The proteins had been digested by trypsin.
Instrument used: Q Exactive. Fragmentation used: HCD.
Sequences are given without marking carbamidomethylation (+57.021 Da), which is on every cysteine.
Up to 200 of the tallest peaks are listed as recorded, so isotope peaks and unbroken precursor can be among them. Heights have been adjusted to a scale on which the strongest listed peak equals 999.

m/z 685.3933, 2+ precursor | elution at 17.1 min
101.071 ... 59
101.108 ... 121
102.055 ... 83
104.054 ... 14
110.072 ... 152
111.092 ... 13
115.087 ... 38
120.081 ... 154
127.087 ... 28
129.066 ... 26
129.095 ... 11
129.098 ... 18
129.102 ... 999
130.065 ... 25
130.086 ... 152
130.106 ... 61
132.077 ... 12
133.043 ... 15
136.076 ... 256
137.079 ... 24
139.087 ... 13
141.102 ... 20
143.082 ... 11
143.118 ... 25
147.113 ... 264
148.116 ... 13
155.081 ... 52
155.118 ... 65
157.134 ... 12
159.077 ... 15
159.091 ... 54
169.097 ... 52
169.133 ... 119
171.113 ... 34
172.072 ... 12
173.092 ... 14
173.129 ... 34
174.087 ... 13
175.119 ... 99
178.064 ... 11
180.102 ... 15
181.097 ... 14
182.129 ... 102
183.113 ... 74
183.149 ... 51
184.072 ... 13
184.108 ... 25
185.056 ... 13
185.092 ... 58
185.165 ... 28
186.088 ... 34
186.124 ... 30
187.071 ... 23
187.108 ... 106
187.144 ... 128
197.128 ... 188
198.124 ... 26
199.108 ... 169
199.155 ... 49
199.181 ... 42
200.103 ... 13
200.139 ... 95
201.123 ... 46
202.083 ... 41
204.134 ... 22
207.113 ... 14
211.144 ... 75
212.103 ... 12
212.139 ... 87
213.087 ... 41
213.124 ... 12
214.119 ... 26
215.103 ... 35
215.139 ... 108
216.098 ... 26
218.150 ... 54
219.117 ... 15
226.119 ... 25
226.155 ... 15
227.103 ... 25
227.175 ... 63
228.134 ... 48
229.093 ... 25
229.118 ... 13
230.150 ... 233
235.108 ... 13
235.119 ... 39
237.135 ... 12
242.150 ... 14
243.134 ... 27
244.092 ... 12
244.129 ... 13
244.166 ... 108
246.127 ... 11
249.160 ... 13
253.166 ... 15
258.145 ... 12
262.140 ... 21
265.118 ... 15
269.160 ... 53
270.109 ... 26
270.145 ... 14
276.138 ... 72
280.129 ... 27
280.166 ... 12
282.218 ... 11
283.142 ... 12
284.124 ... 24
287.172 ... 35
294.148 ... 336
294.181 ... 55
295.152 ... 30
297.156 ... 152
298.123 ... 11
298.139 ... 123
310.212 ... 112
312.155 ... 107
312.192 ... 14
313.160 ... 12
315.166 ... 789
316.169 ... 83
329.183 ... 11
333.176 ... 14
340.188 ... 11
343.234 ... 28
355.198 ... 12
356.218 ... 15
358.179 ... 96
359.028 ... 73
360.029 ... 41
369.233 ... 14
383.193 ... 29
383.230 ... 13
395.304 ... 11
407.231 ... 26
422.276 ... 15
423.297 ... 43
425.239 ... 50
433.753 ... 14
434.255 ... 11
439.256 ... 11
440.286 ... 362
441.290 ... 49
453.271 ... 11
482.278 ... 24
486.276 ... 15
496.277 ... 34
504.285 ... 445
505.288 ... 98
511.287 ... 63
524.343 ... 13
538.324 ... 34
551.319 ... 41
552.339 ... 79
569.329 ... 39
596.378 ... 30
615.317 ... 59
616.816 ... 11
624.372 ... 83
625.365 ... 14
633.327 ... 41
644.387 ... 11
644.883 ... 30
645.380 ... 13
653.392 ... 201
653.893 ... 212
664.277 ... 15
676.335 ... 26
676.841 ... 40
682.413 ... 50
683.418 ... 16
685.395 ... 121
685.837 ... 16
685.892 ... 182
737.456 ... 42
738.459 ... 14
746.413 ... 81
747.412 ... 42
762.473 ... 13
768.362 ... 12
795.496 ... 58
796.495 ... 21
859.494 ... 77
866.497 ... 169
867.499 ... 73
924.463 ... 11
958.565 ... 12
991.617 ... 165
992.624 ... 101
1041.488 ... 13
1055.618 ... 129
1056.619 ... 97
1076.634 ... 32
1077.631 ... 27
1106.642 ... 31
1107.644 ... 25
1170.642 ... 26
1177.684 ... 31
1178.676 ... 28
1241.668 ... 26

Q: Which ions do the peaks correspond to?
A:
ion	m/z
y1 +K	147.113
y2 +M[Oxidation]	294.148
y3 +I	407.231
y4 +P	504.285
y5 +E	633.327
y6 +L	746.413
y7 +L	859.494
y8 +V	958.565
y9 +P	1055.618
y10 +D	1170.642
b2 +KA	200.139
b3 +D	315.166
b5 +PV	511.287
b6 +L	624.372
b7 +L	737.456
b7²⁺	369.233
b8 +E	866.497
b8²⁺	433.753
b9²⁺ +P	482.278
b10 +I	1076.634
y1-H2O	129.102
y1-NH3	130.086
y2-CH4SO	230.150
y2-H2O	276.138
y3-CH4SO	343.234
y4-CH4SO	440.286
y4-H2O	486.276
y5-CH4SO	569.329
y5-H2O	615.317
y6-CH4SO	682.413
y7-CH4SO	795.496
y9-CH4SO	991.617
y10-CH4SO	1106.642
y11-CH4SO	1177.684
b2-H2O	182.129
b2-NH3	183.113
b3-H2O	297.156
b3-NH3	298.139
b8-NH3²⁺	425.239
a1	101.108
a3	287.172
a6	596.378
precursor-CH4SO²⁺	653.392
precursor²⁺	685.395
int(ADP)	284.124
int(PVL)	310.212
int(DPV)	312.155
int(LEP)	340.188
int(LLE)	356.218
int(PIM[Oxidation])	358.179
int(ADPV)	383.193
int(PVLL)	423.297
int(LLEP)	453.271
int(PVLLE)	552.339
imm(E)	102.055
imm(M)	104.054
y1-H2O M+1	130.106
y1 M+1	148.116
y2 M+1	295.152
int(DPV) M+1	313.160
b3 M+1	316.169
b8²⁺ M+1	434.255
y4-CH4SO M+1	441.290
y4 M+1	505.288
precursor-CH4SO²⁺ M+1	653.893
y6-CH4SO M+1	683.418
precursor²⁺ M+1	685.892
b7 M+1	738.459
y6 M+1	747.412
y7-CH4SO M+1	796.495
b8 M+1	867.499
y9-CH4SO M+1	992.624
y9 M+1	1056.619
b10 M+1	1077.631
y10-CH4SO M+1	1107.644

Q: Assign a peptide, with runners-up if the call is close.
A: KADPVLLEPIM[Oxidation]K 99%

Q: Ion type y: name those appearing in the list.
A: y1, y2, y3, y4, y5, y6, y7, y8, y9 and y10.